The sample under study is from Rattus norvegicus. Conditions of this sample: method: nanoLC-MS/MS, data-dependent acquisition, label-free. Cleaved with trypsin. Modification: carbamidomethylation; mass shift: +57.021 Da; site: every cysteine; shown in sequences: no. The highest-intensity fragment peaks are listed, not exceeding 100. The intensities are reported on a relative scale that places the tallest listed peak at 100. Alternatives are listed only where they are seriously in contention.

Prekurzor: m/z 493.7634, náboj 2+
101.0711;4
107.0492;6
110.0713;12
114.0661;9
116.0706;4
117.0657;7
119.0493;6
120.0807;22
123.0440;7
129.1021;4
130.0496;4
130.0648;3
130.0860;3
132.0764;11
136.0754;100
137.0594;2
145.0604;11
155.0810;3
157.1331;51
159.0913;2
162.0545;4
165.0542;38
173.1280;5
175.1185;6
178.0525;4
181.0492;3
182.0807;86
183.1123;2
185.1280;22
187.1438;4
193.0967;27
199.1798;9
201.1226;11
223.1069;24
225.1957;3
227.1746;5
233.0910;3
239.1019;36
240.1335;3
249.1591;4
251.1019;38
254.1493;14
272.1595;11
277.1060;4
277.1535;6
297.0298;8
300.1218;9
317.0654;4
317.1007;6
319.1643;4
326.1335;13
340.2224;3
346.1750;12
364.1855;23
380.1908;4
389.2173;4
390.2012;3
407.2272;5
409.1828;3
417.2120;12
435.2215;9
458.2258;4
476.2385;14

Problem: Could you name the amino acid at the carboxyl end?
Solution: Y, tyrosine.

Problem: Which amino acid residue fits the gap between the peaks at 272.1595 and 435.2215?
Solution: The interval measures 163.0620 and matches tyrosine (Y), residue mass 163.0633.

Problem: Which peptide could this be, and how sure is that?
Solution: AISYLISGY
Certainty: 0.99

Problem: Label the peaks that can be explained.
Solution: 117.0657 = int(SG-CO) | 136.0754 = imm(Y) | 145.0604 = int(SG) | 157.1331 = a2 | 173.1280 = int(IS-CO) | 182.0807 = y1 | 183.1123 = int(IS-H2O) | 185.1280 = b2 | 199.1798 = int(LI-CO) | 201.1226 = int(IS) | 223.1069 = int(SY-CO) | 227.1746 = int(LI) | 233.0910 = int(SY-H2O) | 239.1019 = y2 | 249.1591 = int(YL-CO) | 251.1019 = int(SY) | 254.1493 = b3-H2O | 272.1595 = b3 | 277.1535 = int(YL) | 326.1335 = y3 | 346.1750 = int(ISY-H2O) | 364.1855 = int(ISY) | 407.2272 = a4 | 417.2120 = b4-H2O | 435.2215 = b4

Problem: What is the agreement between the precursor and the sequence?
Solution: Referenced to the computed m/z of 493.7633, the error is +0.2 ppm.

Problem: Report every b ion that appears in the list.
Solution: b2, b3 and b4.

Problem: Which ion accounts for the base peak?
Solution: mz=136.0754; ion=imm(Y); description=the immonium ion of tyrosine